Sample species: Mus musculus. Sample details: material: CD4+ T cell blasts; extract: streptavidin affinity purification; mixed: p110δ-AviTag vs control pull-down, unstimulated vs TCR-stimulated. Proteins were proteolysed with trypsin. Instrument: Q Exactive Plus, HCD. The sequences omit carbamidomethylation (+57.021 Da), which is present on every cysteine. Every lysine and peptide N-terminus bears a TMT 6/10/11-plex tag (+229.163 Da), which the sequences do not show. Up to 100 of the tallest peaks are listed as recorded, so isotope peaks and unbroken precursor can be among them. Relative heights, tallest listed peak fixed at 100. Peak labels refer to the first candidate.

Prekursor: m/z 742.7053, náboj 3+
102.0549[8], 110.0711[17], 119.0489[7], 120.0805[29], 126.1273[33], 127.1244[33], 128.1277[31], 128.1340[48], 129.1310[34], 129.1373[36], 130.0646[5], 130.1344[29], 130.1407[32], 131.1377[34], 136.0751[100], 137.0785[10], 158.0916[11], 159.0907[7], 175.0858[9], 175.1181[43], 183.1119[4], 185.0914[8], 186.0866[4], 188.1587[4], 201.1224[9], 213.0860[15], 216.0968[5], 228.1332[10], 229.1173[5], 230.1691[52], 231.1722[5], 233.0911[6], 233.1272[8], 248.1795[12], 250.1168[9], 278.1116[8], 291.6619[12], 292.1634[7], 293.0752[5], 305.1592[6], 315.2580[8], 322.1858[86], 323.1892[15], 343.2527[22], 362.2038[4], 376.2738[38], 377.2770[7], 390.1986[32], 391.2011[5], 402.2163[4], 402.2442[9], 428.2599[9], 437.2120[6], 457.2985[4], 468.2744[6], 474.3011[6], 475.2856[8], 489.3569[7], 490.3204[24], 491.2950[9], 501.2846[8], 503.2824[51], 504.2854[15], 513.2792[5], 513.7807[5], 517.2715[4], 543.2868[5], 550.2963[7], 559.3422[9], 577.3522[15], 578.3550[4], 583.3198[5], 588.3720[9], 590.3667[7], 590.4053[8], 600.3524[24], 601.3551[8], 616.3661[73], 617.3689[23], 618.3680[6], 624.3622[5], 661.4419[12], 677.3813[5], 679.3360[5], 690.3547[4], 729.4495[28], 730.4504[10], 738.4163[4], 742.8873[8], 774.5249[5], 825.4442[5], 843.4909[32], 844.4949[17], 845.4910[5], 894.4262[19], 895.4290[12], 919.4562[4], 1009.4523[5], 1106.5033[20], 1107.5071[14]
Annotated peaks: 175.12 is y(1), 322.19 is y(2), 437.21 is y(3), 550.30 is y(4), 679.34 is y(5), 894.43 is y(7), 1009.45 is y(8), 1106.50 is y(9), 390.20 is b(1), 503.28 is b(2), 616.37 is b(3), 729.45 is b(4), 843.49 is b(5), 158.09 is y(1)-NH3, 305.16 is y(2)-NH3, 362.20 is a(1), 475.29 is a(2), 588.37 is a(3), 185.09 is int PD-CO, 201.12 is int LD-CO, 213.09 is int PD, 216.10 is int SQ, 228.13 is int IN, 229.12 is int LD, 250.12 is int NY-CO, 278.11 is int NY, 102.05 is imm. E, 120.08 is imm. F, 136.08 is imm. Y, 230.17 is intact tag, 126.13 is tag reporter, 127.12 is tag reporter, 128.13 is tag reporter, 128.13 is tag reporter, 129.13 is tag reporter, 129.14 is tag reporter, 130.13 is tag reporter, 130.14 is tag reporter, 131.14 is tag reporter, 137.08 is imm. Y iso1, 231.17 is intact tag iso1, 323.19 is y(2) iso1, 391.20 is b(1) iso1, 504.29 is b(2) iso1, 617.37 is b(3) iso1, 618.37 is b(3) iso2, 730.45 is b(4) iso1, 844.49 is b(5) iso1, 845.49 is b(5) iso2, 895.43 is y(7) iso1, 1107.51 is y(9) iso1
Proposed peptide: CLLINYNPDSQELDFR
Conf.: confident
Also possible: n/a
Modifications: only the fixed ones
Formula: C95[13C]4H153N24[15N]O31S
Precursor mass error: -2.2 ppm
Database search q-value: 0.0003
Protein match: Suppressor of SWI4 1 homolog (Ppan, Q91YU8)
Protein positions: 180-195